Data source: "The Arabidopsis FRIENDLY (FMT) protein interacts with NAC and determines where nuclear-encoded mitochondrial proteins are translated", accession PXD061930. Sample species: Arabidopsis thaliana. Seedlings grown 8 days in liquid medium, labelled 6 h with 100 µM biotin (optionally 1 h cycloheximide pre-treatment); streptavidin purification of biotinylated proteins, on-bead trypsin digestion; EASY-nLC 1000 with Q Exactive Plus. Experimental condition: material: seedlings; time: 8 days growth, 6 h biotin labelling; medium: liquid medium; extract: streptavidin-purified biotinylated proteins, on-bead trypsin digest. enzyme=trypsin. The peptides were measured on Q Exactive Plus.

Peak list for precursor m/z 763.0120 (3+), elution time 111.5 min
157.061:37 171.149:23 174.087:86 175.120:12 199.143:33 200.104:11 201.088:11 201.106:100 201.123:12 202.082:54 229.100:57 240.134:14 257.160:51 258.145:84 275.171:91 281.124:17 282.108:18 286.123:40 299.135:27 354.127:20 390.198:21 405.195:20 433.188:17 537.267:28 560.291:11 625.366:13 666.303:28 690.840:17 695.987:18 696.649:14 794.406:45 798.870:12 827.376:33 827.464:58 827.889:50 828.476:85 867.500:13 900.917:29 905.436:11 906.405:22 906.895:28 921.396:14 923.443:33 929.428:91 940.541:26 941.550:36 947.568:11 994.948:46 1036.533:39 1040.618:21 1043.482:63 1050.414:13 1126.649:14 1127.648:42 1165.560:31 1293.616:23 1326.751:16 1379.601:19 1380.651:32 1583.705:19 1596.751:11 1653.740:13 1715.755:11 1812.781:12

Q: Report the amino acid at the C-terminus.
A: It is lysine (K).

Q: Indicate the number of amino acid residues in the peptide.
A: Residue count: 21.

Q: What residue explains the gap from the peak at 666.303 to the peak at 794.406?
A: Gap of 128.103 observed, consistent with residue mass 128.095 for lysine (K).

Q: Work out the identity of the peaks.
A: 275.171 -> y2 +QK | 390.198 -> y3 +D | 537.267 -> y4 +F | 666.303 -> y5 +E | 794.406 -> y6 +K | 923.443 -> y7 +E | 1036.533 -> y8 +L | 1165.560 -> y9 +E | 1293.616 -> y11 +GA | 1380.651 -> y12 +S | 690.840 -> y12^2 | 1596.751 -> y14 +SE | 798.870 -> y14^2 | 1653.740 -> y15 +G | 827.376 -> y15^2 | 900.917 -> y16^2 +F | 929.428 -> y17^2 +G | 994.948 -> y18^2 +M | 1043.482 -> y19^2 +P | 695.987 -> y19^3 | 202.082 -> b2 +NS | 299.135 -> b3 +P | 257.160 -> y2-H2O | 258.145 -> y2-NH3 | 905.436 -> y7-H2O | 906.405 -> y7-NH3 | 281.124 -> b3-H2O | 282.108 -> b3-NH3 | 174.087 -> a2 | 201.088 -> internal AE | 201.106 -> internal PM-CO | 229.100 -> internal PM | 286.123 -> internal PMG | 433.188 -> internal PMGF

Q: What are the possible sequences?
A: NSPMGFGSESGAELEKEFDQK
Estimated confidence: 99%